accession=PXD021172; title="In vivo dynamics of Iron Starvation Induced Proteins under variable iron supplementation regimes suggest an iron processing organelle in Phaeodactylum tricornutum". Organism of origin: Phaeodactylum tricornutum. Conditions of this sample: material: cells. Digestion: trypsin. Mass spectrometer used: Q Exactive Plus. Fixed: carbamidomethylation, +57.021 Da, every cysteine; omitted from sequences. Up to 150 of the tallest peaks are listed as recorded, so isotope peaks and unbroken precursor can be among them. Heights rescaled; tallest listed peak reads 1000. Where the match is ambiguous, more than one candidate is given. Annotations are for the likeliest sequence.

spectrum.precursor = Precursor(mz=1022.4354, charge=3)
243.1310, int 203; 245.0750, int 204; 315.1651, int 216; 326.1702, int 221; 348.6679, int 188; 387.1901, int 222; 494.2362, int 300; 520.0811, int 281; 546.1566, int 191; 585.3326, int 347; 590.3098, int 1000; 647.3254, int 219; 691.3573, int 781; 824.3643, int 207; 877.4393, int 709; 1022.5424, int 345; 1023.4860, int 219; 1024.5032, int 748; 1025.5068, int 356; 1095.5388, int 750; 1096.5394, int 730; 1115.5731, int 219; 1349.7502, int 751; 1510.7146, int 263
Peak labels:
1024.5032: y18^2+
824.3643: y7
Best hit: EEDDDNDGAGDAPNLVSLEERMTSWDGK, probability 60%
Precursor neutral mass: 3064.284 Da